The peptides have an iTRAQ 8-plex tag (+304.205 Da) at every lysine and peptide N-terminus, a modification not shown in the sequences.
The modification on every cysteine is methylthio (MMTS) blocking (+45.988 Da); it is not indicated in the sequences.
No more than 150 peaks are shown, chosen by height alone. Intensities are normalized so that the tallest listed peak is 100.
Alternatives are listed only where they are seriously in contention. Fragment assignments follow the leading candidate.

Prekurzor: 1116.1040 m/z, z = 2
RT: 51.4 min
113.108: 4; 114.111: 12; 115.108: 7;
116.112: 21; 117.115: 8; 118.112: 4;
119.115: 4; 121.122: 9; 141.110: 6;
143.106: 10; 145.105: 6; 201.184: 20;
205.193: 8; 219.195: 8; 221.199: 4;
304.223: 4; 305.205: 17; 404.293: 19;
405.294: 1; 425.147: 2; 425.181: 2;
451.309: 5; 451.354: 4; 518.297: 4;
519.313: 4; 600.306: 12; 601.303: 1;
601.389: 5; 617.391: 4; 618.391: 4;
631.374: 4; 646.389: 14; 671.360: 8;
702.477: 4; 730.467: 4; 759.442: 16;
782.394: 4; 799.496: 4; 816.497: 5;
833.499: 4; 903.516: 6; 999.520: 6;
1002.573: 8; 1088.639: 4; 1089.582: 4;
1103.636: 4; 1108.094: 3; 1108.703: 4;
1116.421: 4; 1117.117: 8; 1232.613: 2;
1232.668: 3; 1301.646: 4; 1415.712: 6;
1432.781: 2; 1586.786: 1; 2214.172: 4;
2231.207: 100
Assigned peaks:
  451.309 y1 +K
  600.306 y2 +C
  671.360 y3 +A
  999.520 y6 +SLQ
  1415.712 y10
  646.389 b3 +VNQ
  816.497 b5 +IG
  903.516 b6 +S
  1002.573 b7 +V
  1103.636 b8 +T
  1232.668 b9 +E
  1432.781 b11 +SL
  782.394 y4-NH3
  618.391 a3
  113.108 reporter
  114.111 reporter
  115.108 reporter
  116.112 reporter
  117.115 reporter
  118.112 reporter
  119.115 reporter
  121.122 reporter
Proposed peptides:
1. VNQIGSVTESLQACK (0.90)
2. VNQIGSVTESIQACK (0.05)
The sequence fits with Ile and with Leu.
Modifications: only the fixed ones | Molecular formula: C80[13C]14H163N25[15N]2O30S2 | Theoretical neutral mass: 2230.1911 Da | Precursor mass error: +1.1 ppm | Matched intensity: 34% | Cleavages seen: 10 of 14 | Observed mass: 2230.193 Da | Order not fixed by the main ion series: V1-Q3, I4-G5, S10-L11

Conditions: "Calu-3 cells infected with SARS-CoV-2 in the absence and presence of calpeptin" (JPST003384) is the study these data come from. This one is from Homo sapiens. Experimental condition: strain: Calu-3; material: cells. The proteins were cleaved with trypsin. Note that the instrument was TripleTOF 5600.